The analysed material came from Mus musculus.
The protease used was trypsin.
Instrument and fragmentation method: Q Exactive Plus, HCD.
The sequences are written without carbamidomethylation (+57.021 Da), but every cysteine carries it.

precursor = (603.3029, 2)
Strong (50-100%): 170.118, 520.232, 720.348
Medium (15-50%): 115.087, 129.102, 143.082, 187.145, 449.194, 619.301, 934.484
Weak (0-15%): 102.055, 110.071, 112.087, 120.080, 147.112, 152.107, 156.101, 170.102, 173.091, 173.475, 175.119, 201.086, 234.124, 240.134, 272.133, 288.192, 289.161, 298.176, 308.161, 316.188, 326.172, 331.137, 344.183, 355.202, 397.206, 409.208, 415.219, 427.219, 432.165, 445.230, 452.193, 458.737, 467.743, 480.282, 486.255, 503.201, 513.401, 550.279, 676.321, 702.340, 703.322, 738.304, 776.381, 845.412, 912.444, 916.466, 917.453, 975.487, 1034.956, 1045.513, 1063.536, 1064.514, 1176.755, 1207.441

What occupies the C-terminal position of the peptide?
Arginine, i.e. R.

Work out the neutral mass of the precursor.
Multiplying (m/z − 1.00728) by 2 gives a neutral mass of 1204.591 Da.

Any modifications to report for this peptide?
Yes. Mods: hydroxyisobutyrylation on K4.

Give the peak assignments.
175.12 (y1) | 289.16 (y2) | 449.19 (y3) | 520.23 (y4) | 619.30 (y5) | 720.35 (y6) | 934.48 (y7) | 467.74 (y7 2+) | 1063.54 (y8) | 143.08 (b2) | 486.26 (b4) | 917.45 (b8) | 272.13 (y2-NH3) | 432.17 (y3-NH3) | 503.20 (y4-NH3) | 702.34 (y6-H2O) | 703.32 (y6-NH3) | 916.47 (y7-H2O) | 458.74 (y7-H2O 2+) | 1045.51 (y8-H2O) | 115.09 (a2) | 173.09 (int(AE-CO)) | 201.09 (int(AE)) | 288.19 (int(K(hib)T-CO)) | 298.18 (int(K(hib)T-H2O)) | 316.19 (int(K(hib)T)) | 326.17 (int(EK(hib)-H2O)) | 344.18 (int(EK(hib))) | 397.21 (int(AEK(hib)-H2O)) | 415.22 (int(AEK(hib))) | 427.22 (int(EK(hib)T-H2O)) | 445.23 (int(EK(hib)T)) | 102.06 (Imm-E) | 112.09 (Imm-R-NH3)

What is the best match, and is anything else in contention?
1. AAEK(hib)TVACNR, 90%

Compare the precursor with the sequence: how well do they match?
The theoretical m/z is 603.3008, which gives an error of +3.5 ppm.